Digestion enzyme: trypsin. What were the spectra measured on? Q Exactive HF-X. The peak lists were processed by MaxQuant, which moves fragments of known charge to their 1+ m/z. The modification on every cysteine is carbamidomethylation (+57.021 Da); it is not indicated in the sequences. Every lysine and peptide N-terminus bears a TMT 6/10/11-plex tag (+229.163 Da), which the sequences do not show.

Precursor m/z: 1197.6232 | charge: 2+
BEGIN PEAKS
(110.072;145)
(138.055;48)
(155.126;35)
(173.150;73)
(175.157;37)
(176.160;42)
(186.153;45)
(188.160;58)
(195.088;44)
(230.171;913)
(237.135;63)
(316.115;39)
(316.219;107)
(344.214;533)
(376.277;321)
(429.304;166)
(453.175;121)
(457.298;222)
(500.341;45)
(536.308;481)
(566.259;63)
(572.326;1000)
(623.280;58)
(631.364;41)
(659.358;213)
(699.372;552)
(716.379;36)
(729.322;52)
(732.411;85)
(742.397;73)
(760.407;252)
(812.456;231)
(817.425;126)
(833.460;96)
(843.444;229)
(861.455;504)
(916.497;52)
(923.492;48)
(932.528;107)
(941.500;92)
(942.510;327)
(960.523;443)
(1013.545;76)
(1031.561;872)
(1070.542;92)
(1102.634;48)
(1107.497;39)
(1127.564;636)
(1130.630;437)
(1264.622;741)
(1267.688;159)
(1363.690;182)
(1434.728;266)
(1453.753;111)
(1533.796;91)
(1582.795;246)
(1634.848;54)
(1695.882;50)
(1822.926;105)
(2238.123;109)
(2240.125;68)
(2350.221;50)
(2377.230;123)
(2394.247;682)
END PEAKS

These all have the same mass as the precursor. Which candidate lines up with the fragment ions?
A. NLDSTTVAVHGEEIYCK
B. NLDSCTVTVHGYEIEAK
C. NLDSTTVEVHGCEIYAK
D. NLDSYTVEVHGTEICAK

The peptide is NLDSTTVAVHGEEIYCK (A).

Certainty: 99%
Interpreted peaks: 110.07 is Imm-H, 195.09 is HG internal, 230.17 is whole tag, 237.14 is VH internal, 316.12 is GEE internal, 316.22 is a_1, 344.21 is b_1, 376.28 is y_1, 429.30 is a_2, 453.18 is HGEE internal, 457.30 is b_2, 536.31 is y_2, 572.33 is b_3, 631.36 is a_4, 659.36 is b_4, 699.37 is y_3, 732.41 is a_5, 742.40 is b_5-H2O, 760.41 is b_5, 812.46 is y_4, 833.46 is a_6, 843.44 is b_6-H2O, 861.46 is b_6, 923.49 is y_5-H2O, 932.53 is a_7, 941.50 is y_5, 942.51 is b_7-H2O, 960.52 is b_7, 1013.55 is b_8-H2O, 1031.56 is b_8, 1070.54 is y_6, 1102.63 is a_9, 1127.56 is y_7, 1130.63 is b_9, 1264.62 is y_8, 1267.69 is b_10, 1363.69 is y_9, 1434.73 is y_10, 1453.75 is b_12, 1533.80 is y_11, 1582.80 is b_13, 1634.85 is y_12, 1695.88 is b_14, 1822.93 is y_14, 2394.25 is precursor